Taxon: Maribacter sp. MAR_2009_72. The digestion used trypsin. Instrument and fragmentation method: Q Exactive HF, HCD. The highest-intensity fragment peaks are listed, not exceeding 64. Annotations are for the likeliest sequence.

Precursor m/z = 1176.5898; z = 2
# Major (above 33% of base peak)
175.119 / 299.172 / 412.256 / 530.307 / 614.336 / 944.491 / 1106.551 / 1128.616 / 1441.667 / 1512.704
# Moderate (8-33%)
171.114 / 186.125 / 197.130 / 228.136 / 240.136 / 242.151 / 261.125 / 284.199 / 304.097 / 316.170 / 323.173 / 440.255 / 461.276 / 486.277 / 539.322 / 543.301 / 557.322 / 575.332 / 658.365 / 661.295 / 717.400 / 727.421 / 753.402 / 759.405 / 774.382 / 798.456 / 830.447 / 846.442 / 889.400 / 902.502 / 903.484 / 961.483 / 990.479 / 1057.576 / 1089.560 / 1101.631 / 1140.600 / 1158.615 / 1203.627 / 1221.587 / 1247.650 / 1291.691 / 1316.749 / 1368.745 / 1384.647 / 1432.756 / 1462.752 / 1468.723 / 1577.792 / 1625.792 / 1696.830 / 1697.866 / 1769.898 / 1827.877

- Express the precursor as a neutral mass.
  The calculation (m/z − 1.00728) × 2 returns 2351.165 Da.

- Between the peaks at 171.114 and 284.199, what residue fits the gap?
  Taking the difference yields 113.085, in agreement with leucine or isoleucine (L/I), residue mass 113.084.

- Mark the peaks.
  717.400 y6, 846.442 y7, 1106.551 y9, 1221.587 y10, 1384.647 y11, 1441.667 y12, 1512.704 y13, 1625.792 y14, 1696.830 y15, 1827.877 y16, 171.114 b2, 284.199 b3, 412.256 b4, 727.421 b7, 316.170 y2-NH3, 242.151 internal-IAG, 299.172 internal-GLQ, 486.277 internal-LQIM

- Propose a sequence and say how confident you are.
  * IGLQIMAIAGYDPYEAAELWK - 0.90

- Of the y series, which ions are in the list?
  y6, y7, y9, y10, y11, y12, y13, y14, y15 and y16.

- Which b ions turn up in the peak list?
  b2, b3, b4 and b7.

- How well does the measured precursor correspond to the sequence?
  Since the calculated m/z is 1176.6009, the error works out to -9.4 ppm.

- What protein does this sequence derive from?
  Peptidase family M48 (SAMN05192540_0078, A0A1H4J2C7, Maribacter dokdonensis), residues 201 to 221; the same sequence is also encoded elsewhere (other genes: 2).